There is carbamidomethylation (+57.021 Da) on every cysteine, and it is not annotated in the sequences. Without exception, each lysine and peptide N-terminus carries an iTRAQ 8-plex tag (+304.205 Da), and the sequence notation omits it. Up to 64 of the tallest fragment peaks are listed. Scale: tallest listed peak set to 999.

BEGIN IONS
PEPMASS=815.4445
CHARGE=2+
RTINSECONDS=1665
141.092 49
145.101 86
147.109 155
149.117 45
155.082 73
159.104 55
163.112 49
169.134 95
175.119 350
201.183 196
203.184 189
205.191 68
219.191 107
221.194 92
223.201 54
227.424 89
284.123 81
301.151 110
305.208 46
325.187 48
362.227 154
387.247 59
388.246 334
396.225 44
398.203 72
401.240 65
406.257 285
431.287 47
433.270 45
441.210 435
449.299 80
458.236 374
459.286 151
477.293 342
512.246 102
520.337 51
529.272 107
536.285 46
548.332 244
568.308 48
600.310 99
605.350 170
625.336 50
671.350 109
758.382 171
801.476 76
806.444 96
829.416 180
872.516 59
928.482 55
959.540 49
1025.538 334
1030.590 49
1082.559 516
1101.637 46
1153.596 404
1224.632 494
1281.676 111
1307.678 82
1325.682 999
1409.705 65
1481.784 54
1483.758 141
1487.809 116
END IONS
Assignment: TAAGPVASAAAPGER [99%]
Modified residues: only the fixed ones
Molecular formula: C62[13C]7H116N21[15N]O23
Calculated monoisotopic mass: 1628.8789 Da
Error: -2.7 ppm
From protein: Negative elongation factor complex member B (NELFB, A0A452GAP1)
Residues: 209-223
Observed mass: 1628.874 Da
Order not shown by the fragments: P12-E14
Explained peaks: 155.082 = internal-GP | 175.119 = y1 | 284.123 = internal-PGE | 301.151 = internal-ASAA | 325.187 = internal-AGPV | 406.257 = b1 | 441.210 = y4-NH3 | 449.299 = a2 | 458.236 = y4 | 459.286 = b2-H2O | 477.293 = b2 | 512.246 = y5-NH3 | 520.337 = a3 | 529.272 = y5 | 548.332 = b3 | 600.310 = y6 | 605.350 = b4 | 671.350 = y7 | 758.382 = y8 | 801.476 = b6 | 806.444 = p-H2O++ | 829.416 = y9 | 872.516 = b7 | 928.482 = y10 | 959.540 = b8 | 1025.538 = y11 | 1030.590 = b9 | 1082.559 = y12 | 1153.596 = y13 | 1224.632 = y14

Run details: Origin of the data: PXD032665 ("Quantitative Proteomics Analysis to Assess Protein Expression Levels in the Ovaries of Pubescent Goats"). Taxonomy: Capra hircus. Experimental condition: strain: Anhui white goat; material: ovary; itraq mix: prepubertal and pubertal ovaries. The proteins had been digested by trypsin. Acquired on Q Exactive HF.